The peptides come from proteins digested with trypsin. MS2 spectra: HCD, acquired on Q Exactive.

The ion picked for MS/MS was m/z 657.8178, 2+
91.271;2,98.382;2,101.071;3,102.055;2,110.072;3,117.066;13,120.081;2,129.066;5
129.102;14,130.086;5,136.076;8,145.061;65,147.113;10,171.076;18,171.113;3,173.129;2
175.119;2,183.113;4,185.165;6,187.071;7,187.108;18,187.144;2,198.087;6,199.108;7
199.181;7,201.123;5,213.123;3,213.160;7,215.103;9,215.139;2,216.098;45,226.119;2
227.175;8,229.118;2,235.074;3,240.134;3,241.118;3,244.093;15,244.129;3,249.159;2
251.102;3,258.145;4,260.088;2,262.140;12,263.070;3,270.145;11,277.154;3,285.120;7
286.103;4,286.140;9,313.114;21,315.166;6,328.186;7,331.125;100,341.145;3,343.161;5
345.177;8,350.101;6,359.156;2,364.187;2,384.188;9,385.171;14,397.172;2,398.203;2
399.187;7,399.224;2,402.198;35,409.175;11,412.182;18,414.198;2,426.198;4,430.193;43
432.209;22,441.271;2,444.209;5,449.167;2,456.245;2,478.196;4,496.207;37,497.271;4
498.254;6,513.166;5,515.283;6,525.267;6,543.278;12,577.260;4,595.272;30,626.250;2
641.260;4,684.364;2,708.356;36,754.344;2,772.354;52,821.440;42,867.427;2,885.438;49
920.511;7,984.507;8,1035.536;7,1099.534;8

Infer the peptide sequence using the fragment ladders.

Precursor m/z = 657.8178, charge = 2+, neutral mass = 1313.621 Da.

y fragments, read from the C-terminus, starting with one water and one proton (19.018):
y1 147.113: +128.095 = K
y2 262.140: +115.027 = D
y3 409.175: +147.035 = M(+15.99)
y4 496.207: +87.032 = S
y6 772.354: +276.147 = perhaps L/I + Y (order unknown)
y7 885.438: +113.084 = L/I
y8 984.507: +99.069 = V
y9 1099.534: +115.027 = D
MH+ minus the last y ion: 215.09 = perhaps N + T, or Q + S (order unknown)

b series, N-terminal end first, starting from the mass of a proton (1.007):
b2 145.061: +144.054 = perhaps G + S (order unknown)
b3 216.098: +71.037 = A
b4 331.125: +115.027 = D
b5 430.193: +99.068 = V
b6 543.278: +113.085 = L/I

These steps get as far as [gap 144.054]ADVL[gap 276.147]SM[Oxidation]DK, leaving the gaps open. Each L may be isoleucine.

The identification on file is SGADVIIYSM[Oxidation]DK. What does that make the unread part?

SG weighs 144.053, for the gap of 144.054.
IY weighs 276.147, for the gap of 276.147.
The peptide's calculated mass is 1313.617 Da.

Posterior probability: 0.99
Assignments:
101.071 internal GA-CO
117.066 a2
129.066 internal GA
129.102 y1-H2O
130.086 y1-NH3
136.076 Imm-Y
145.061 b2
147.113 y1
185.165 internal VI-CO
187.071 internal AD
187.108 internal DV-CO
198.087 b3-H2O
199.181 internal II-CO
213.160 internal VI
215.103 internal DV
216.098 b3
227.175 internal II
235.074 internal SM[Oxidation]
244.093 internal GAD
244.129 y2-H2O
249.159 internal IY-CO
251.102 internal YS
262.140 y2
263.070 internal M[Oxidation]D
277.154 internal IY
286.140 internal ADV
313.114 b4-H2O
328.186 internal DVI
331.125 b4
343.161 internal GADV
345.177 y3-CH4SO
350.101 internal SM[Oxidation]D
364.187 internal IYS
399.224 internal ADVI
402.198 a5
409.175 y3
412.182 b5-H2O
430.193 b5
432.209 y4-CH4SO
441.271 internal DVII
478.196 y4-H2O
496.207 y4
513.166 internal YSM[Oxidation]D
515.283 a6
525.267 b6-H2O
543.278 b6
595.272 y5-CH4SO
641.260 y5-H2O
708.356 y6-CH4SO
754.344 y6-H2O
772.354 y6
821.440 y7-CH4SO
867.427 y7-H2O
885.438 y7
920.511 y8-CH4SO
984.507 y8
1035.536 y9-CH4SO
1099.534 y9